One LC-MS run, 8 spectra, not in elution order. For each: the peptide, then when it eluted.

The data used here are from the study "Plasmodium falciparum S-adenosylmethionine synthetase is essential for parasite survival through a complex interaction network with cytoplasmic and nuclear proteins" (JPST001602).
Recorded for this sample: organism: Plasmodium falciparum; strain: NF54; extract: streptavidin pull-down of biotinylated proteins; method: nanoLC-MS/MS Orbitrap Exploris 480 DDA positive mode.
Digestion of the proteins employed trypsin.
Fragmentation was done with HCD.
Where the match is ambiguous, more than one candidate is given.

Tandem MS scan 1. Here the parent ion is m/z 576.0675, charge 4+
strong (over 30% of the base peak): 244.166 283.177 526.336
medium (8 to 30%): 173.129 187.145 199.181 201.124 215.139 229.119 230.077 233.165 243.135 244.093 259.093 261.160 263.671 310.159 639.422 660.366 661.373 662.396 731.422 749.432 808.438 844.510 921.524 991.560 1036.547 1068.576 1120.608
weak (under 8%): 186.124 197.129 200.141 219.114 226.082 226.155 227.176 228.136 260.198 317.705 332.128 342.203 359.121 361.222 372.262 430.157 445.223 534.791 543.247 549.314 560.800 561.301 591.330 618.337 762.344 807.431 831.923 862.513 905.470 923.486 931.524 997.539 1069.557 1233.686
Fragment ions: 244.166 = y2 +PK, 372.262 = y3 +K, 526.336 = y5 +PG, 263.671 = y5++, 639.422 = y6 +L, 997.539 = y9 +DNE, 1068.576 = y10 +A, 534.791 = y10++, 591.330 = y11++ +L, 227.176 = b2 +IL, 549.314 = b5 +QHG, 662.396 = b6 +L, 749.432 = b7 +S, 862.513 = b8 +I, 991.560 = b9 +E, 1120.608 = b10 +E, 560.800 = b10++, 1233.686 = b11 +L, 831.923 = b15++, 226.155 = y2-H2O, 731.422 = b7-H2O, 844.510 = b8-H2O, 1069.557 = b20-NH3++, 199.181 = a2, 173.129 = internal-LS-CO, 186.124 = internal-GK, 201.124 = internal-LS, 215.139 = internal-IE-CO, 226.082 = internal-NE-H2O, 230.077 = internal-DN, 243.135 = internal-IE, 244.093 = internal-NE, 259.093 = internal-EE, 283.177 = internal-PGK, 359.121 = internal-DNE, 430.157 = internal-ADNE, 561.301 = b10++ M+1
Best hit: ILQHGLSIEELADNELPGKPK (0.99)
Elution time: 31.5 minutes

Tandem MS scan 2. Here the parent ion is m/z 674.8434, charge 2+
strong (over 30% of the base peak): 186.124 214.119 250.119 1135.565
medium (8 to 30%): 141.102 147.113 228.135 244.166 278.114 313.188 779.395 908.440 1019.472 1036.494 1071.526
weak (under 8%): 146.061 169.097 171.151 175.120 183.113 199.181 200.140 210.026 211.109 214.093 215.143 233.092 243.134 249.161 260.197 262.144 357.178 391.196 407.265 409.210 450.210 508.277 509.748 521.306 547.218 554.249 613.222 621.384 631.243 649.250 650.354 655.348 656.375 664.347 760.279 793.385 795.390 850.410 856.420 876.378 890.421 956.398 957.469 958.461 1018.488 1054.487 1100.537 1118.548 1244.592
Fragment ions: 147.113 = y1 +K, 260.197 = y2 +I, 407.265 = y3 +F, 521.306 = y4 +N, 650.354 = y5 +E, 779.395 = y6 +E, 908.440 = y7 +E, 1036.494 = y8 +Q, 1135.565 = y9 +V, 214.119 = b2 +NV, 313.188 = b3 +V, 890.421 = y7-H2O, 1018.488 = y8-H2O, 1019.472 = y8-NH3, 509.748 = y8-H2O++, 1118.548 = y9-NH3, 186.124 = a2, 200.140 = internal-VQ-CO, 228.135 = internal-VQ, 357.178 = internal-VQE
Best hit: NVVQEEENFIK (0.99)
Further peaks fit a co-eluting peptide: NYNTSNFVFDK [z=2] - 278.114 = b2, 409.210 = y3, 508.277 = y4, 655.348 = y5, 856.420 = y7, 957.469 = y8
Elution time: 27.0 minutes

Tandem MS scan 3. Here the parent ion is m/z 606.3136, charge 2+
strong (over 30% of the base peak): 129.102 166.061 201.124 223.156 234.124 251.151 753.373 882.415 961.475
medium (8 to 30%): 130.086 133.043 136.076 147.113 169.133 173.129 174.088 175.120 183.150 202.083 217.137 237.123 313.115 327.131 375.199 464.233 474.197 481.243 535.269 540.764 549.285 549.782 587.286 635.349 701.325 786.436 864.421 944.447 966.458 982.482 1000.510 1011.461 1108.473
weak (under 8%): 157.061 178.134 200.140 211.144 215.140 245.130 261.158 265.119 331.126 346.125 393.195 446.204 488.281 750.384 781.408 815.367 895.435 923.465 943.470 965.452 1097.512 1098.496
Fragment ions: 147.113 = y1 +K, 261.158 = y2 +N, 375.199 = y3 +N, 488.281 = y4 +L, 635.349 = y5 +F, 750.384 = y6 +D, 864.421 = y7 +N, 961.475 = y8 +P, 481.243 = y8++, 251.151 = b2 +IH, 129.102 = y1-H2O, 130.086 = y1-NH3, 943.470 = y8-H2O, 944.447 = y8-NH3, 540.764 = y9-H2O++, 223.156 = a2, 327.131 = internal-PND, 474.197 = internal-PNDF, 587.286 = internal-PNDFL, 701.325 = internal-PNDFLN
Best hit: IHPNDFLNNK (0.99)
Further peaks fit a co-eluting peptide: NSEEFAAAMSR [z=2] - 175.120 = y1, 202.083 = b2, 331.126 = b3, 464.233 = y4, 535.269 = y5, 753.373 = y7, 882.415 = y8, 1011.461 = y9, 1098.496 = y10
Elution time: 22.2 minutes

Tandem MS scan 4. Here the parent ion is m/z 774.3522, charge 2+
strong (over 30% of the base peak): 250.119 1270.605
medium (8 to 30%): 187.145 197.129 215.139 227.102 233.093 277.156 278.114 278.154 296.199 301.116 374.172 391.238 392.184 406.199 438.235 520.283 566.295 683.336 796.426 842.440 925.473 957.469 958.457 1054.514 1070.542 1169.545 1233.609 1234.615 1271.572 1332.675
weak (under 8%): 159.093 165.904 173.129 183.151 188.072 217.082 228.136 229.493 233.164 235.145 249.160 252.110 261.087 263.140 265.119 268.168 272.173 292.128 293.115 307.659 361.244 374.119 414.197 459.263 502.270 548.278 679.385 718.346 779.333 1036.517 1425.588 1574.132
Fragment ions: 278.154 = y2 +MK, 391.238 = y3 +L, 520.283 = y4 +E, 683.336 = y5 +Y, 796.426 = y6 +L, 925.473 = y7 +E, 1054.514 = y8 +E, 1169.545 = y9 +D, 1270.605 = y10 +T, 278.114 = b2 +NY, 502.270 = y4-H2O, 1036.517 = y8-H2O, 261.087 = b2-NH3, 250.119 = a2, 374.119 = internal-DEE, 374.172 = internal-ELM, 406.199 = internal-ELY
Best hit: NYTDEELYELMK (0.99)
Elution time: 33.6 minutes

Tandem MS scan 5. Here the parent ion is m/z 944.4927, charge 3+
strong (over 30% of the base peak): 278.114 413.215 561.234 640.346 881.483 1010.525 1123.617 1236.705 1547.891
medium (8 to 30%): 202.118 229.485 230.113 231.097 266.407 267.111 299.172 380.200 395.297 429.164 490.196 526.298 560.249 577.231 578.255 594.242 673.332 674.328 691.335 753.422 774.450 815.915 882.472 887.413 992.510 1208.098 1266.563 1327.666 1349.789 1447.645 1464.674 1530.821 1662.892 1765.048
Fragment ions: 413.215 = y3 +HEK, 526.298 = y4 +I, 640.346 = y5 +N, 753.422 = y6 +L, 881.483 = y7 +Q, 1010.525 = y8 +E, 1123.617 = y9 +L, 1236.705 = y10 +L, 1349.789 = y11 +L, 1547.891 = y13 +PT, 774.450 = y13++, 1662.892 = y14 +D, 882.472 = y15++ +T, 230.113 = b2 +QT, 578.255 = b5 +YNA, 691.335 = b6 +I, 992.510 = y8-H2O, 490.196 = b4-NH3, 560.249 = b5-H2O, 561.234 = b5-NH3, 673.332 = b6-H2O, 674.328 = b6-NH3, 1266.563 = b11-H2O, 1464.674 = b13-H2O, 202.118 = a2, 231.097 = internal-TE, 267.111 = internal-HE, 278.114 = internal-YN, 299.172 = internal-NAI
Best hit: QTYNAIFTETDPTLLLEQLNIHEK (0.99)
Elution time: 43.4 minutes

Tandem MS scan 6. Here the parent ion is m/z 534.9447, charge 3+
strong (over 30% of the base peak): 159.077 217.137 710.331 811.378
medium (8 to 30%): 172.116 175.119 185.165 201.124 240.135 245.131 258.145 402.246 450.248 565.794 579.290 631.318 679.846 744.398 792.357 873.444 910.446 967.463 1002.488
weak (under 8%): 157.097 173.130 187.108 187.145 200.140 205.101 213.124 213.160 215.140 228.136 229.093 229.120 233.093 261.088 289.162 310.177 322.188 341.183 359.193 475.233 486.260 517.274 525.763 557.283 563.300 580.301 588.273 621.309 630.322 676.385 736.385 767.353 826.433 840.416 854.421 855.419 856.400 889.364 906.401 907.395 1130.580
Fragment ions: 175.119 = y1 +R, 289.162 = y2 +N, 402.246 = y3 +L, 517.274 = y4 +D, 631.318 = y5 +N, 744.398 = y6 +L, 873.444 = y7 +E, 1002.488 = y8 +E, 1130.580 = y9 +K, 565.794 = y9++, 630.322 = y10++ +E, 679.846 = y11++ +V, 736.385 = y12++ +I, 245.131 = b2 +MI, 557.283 = y9-NH3++, 621.309 = y10-H2O++, 217.137 = a2, 486.260 = internal-VEKE
Best hit: MIVEKEELNDLNR (0.99)
Further peaks fit a co-eluting peptide: TGVTMEQFR [z=2] - 159.077 = b2, 258.145 = b3, 322.188 = y2, 359.193 = b4, 450.248 = y3, 579.290 = y4, 710.331 = y5, 811.378 = y6, 910.446 = y7, 967.463 = y8
Elution time: 23.4 minutes

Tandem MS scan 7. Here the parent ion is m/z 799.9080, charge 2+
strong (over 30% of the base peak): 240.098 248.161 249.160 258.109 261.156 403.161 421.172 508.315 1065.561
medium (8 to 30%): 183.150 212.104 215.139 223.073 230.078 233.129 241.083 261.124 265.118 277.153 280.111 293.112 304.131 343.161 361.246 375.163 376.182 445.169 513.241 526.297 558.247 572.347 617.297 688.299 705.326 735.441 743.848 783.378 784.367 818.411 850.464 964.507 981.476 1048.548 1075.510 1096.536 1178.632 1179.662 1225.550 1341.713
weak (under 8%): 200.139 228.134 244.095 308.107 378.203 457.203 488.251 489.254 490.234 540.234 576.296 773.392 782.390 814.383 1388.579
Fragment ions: 248.161 = y2 +TK, 361.246 = y3 +I, 508.315 = y4 +F, 735.441 = y6 +NI, 850.464 = y7 +D, 964.507 = y8 +N, 1065.561 = y9 +T, 1178.632 = y10 +I, 1341.713 = y11 +Y, 258.109 = b2 +EQ, 421.172 = b3 +Y, 240.098 = b2-H2O, 241.083 = b2-NH3, 403.161 = b3-H2O, 617.297 = b5-H2O, 200.139 = internal-NI-CO, 215.139 = internal-IT, 228.134 = internal-NI, 230.078 = internal-ND, 249.160 = internal-YI-CO, 277.153 = internal-YI, 343.161 = internal-DNI, 378.203 = internal-YIT, 445.169 = internal-TNDN, 457.203 = internal-NDNI, 490.234 = internal-DNIF
Best hit: EQYITNDNIFITK (0.99)
Elution time: 30.8 minutes

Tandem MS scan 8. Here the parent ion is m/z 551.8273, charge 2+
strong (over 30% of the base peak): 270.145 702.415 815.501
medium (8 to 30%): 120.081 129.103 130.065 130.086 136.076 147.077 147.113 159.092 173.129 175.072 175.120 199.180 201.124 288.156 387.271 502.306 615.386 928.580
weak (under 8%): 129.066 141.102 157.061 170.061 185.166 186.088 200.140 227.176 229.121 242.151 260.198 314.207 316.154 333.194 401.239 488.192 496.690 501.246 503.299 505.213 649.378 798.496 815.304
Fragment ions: 175.120 = y1 +R, 387.271 = y3 +IV, 502.306 = y4 +D, 615.386 = y5 +L, 702.415 = y6 +S, 815.501 = y7 +L, 928.580 = y8 +L, 175.072 = b2 +SS, 288.156 = b3 +L, 401.239 = b4 +L, 157.061 = b2-H2O, 270.145 = b3-H2O, 147.077 = a2, 173.129 = internal-SL-CO, 199.180 = internal-LL-CO, 201.124 = internal-SL, 227.176 = internal-LL, 229.121 = internal-LD, 314.207 = internal-SLL
Best hit: SSLLSLDIVR (0.99)
Elution time: 35.9 minutes